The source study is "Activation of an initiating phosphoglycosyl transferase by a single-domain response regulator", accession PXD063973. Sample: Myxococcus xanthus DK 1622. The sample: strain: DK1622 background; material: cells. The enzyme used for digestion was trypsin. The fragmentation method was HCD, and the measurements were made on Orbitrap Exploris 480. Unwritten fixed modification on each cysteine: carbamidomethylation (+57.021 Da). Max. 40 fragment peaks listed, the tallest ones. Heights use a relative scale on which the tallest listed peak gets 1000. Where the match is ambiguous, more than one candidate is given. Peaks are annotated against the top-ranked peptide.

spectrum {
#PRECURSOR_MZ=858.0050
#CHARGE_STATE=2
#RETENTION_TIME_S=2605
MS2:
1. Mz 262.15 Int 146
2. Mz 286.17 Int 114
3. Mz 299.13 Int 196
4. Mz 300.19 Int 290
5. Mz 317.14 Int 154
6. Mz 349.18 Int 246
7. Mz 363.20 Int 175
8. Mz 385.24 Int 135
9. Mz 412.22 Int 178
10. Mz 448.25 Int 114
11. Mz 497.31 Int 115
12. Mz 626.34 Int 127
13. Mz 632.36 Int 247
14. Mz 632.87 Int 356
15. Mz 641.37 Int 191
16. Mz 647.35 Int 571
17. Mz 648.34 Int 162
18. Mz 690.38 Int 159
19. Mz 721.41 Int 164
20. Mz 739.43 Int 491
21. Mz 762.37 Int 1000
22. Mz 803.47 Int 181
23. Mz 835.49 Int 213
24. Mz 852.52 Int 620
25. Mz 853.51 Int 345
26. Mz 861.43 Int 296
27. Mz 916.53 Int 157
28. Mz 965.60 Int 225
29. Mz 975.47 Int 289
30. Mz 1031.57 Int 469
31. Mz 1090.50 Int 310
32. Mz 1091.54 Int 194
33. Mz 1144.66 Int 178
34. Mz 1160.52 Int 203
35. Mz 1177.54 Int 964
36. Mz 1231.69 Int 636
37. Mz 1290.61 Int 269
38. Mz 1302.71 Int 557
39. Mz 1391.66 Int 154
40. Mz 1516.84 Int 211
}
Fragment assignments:
262.15,y2 +SR
349.18,y3 +S
448.25,y4 +V
690.38,y6 +EL
803.47,y7 +L
916.53,y8 +L
1031.57,y9 +D
1144.66,y10 +L
1231.69,y11 +S
1302.71,y12 +A
1516.84,y14 +TL
300.19,b3 +VVT
286.17,internal-TLA
385.24,internal-VTLA
Possible sequences: {"VVTLASLDLLELVSSR": 0.99}
Mods: none | Precursor mass error: +4.5 ppm | Cleavages seen: 12 of 15 | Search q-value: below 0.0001 | Taxon: Myxococcus xanthus | Neutral mass: 1713.995 Da | Order not fixed by the main ion series: E11-L12, S15-R16